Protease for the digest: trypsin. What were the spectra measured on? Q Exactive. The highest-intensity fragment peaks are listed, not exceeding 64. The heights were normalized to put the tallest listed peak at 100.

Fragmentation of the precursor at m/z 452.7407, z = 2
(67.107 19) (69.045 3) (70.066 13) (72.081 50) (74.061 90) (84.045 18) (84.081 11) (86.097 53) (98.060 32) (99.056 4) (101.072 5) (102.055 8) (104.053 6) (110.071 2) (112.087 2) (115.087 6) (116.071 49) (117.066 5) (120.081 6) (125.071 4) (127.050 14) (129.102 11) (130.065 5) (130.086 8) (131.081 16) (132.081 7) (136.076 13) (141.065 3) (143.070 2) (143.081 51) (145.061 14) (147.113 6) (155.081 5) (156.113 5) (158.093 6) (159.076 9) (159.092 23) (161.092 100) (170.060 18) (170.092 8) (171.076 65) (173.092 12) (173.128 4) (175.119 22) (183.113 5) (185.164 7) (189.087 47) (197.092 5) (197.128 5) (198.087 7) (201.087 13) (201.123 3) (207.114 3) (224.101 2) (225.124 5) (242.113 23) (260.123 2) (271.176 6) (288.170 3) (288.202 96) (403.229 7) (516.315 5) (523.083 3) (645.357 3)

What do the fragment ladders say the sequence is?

Precursor at m/z 452.7407 and 2+, hence neutral mass 903.467 Da.

y series read C-terminus first; origin at water plus a proton (19.018):
y1 175.119: +156.101 = R
y2 288.202: +113.083 = L/I
y3 403.229: +115.027 = D
y4 516.315: +113.086 = L/I
y5 645.357: +129.042 = E
From the end of the y ladder to the whole peptide (MH+): 259.12 = a gap consistent with C + R, or K + M, or M + Q

From a start of one proton (1.007), the b ions read from the N-terminal end:
b2 189.087: +188.080 = a gap consistent with G + M, or S + T
b3 260.123: +71.036 = A

Result: (188.080 Da)AELDLR, incomplete where a mass is shown. L = Leu or Ile.

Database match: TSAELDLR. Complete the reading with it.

188.080: TS, 188.080 by calculation
Its calculated mass is 903.466 Da, and the precursor gives 903.467.

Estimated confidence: 99%
Peaks accounted for:
74.061 a1
84.045 Imm-E-H2O
86.097 Imm-L/I
102.055 Imm-E
112.087 Imm-R-NH3
131.081 int(SA-CO)
141.065 int(SA-H2O)
158.093 y1-NH3
159.076 int(SA)
161.092 a2
171.076 b2-H2O
173.092 int(AE-CO)
175.119 y1
189.087 b2
201.087 int(AE)
242.113 b3-H2O
260.123 b3
271.176 y2-NH3
288.202 y2
403.229 y3
516.315 y4
645.357 y5